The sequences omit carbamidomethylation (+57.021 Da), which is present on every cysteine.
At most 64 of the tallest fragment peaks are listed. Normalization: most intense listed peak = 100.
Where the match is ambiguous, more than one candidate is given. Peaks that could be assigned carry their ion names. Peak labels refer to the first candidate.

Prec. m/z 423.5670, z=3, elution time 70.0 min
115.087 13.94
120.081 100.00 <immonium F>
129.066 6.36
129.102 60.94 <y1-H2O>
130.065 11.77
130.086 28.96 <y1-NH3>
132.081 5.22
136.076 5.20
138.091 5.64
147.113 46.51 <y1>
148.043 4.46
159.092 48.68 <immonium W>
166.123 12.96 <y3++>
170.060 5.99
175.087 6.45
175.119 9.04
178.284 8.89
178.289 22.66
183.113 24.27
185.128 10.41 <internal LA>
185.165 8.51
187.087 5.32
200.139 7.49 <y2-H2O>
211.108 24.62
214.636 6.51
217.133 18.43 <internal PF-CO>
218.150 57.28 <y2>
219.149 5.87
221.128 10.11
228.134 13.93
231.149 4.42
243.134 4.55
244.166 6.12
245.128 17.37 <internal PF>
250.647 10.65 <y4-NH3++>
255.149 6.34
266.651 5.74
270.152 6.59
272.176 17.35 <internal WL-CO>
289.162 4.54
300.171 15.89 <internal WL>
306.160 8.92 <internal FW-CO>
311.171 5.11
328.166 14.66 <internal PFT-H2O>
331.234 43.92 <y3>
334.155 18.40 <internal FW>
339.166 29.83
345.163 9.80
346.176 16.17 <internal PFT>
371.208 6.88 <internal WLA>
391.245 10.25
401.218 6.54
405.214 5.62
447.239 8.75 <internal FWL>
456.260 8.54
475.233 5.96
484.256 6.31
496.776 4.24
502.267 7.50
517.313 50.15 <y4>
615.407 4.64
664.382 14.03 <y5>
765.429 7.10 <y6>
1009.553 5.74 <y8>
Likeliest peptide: MKPFTFWLAK
Conf.: 99%
Lower-ranked matches: -
Molecular formula: C64H93N13O12S
Calculated monoisotopic mass: 1267.6787 Da
Precursor mass error: +0.3 ppm
Bond coverage: 7 of 9

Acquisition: Organism: Escherichia coli. The sample: run type: fraction series; strain: K12; material: affinity pull-down eluate from cell lysate; genotype: SPA-tagged rpoB; treatment: anti-FLAG pull-down, bait RpoB; extract: sulfo-SDA crosslinked tryptic peptides, peptide size exclusion fraction; fraction: SEC fraction 11. Digestion of the proteins employed trypsin. The peptides were measured on Orbitrap Fusion Lumos.